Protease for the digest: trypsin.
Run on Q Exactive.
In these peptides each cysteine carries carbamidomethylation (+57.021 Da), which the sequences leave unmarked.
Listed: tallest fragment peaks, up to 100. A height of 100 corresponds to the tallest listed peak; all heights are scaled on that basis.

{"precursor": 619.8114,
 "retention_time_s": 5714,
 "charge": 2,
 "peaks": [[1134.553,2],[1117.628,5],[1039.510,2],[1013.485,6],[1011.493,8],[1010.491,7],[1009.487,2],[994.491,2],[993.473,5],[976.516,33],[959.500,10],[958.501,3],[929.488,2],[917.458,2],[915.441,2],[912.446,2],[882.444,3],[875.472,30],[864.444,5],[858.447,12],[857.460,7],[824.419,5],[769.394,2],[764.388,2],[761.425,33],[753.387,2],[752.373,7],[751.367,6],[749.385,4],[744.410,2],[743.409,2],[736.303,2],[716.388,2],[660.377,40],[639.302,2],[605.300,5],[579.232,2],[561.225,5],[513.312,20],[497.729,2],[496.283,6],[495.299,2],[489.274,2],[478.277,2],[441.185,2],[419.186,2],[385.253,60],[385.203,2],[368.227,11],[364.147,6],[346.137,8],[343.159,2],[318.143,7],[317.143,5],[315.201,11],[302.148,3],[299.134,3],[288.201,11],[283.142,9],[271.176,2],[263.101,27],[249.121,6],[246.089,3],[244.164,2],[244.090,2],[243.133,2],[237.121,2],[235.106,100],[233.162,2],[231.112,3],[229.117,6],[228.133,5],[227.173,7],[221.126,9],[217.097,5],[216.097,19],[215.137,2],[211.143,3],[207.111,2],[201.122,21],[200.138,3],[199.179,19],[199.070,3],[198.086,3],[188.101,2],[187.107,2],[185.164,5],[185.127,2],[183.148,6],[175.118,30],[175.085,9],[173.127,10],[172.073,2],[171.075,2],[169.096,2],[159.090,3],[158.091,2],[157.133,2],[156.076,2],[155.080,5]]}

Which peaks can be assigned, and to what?
158.091 (y1-NH3); 175.118 (y1); 183.148 (int(PL-CO)); 188.101 (int(TN-CO)); 198.086 (int(TN-H2O)); 211.143 (int(PL)); 216.097 (int(TN)); 221.126 (int(FT-CO)); 231.112 (int(FT-H2O)); 235.106 (a2); 249.121 (int(FT)); 263.101 (b2); 271.176 (y2-NH3); 288.201 (y2); 299.134 (int(TNT-H2O)); 317.143 (int(TNT)); 346.137 (b3-H2O); 364.147 (b3); 368.227 (y3-NH3); 385.253 (y3); 495.299 (y4-H2O); 496.283 (y4-NH3); 513.312 (y4); 561.225 (b5-H2O); 579.232 (b5); 660.377 (y5); 743.409 (y6-H2O); 761.425 (y6); 857.460 (y7-H2O); 858.447 (y7-NH3); 875.472 (y7); 958.501 (y8-H2O); 976.516 (y8)

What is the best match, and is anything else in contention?
DFTNTFQPLR - 99%

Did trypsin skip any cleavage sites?
The peptide contains none.

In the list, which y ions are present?
y1, y2, y3, y4, y5, y6, y7 and y8.

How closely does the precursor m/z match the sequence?
The m/z calculates to 619.8118, so the error is -0.7 ppm.

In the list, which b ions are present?
b2, b3 and b5.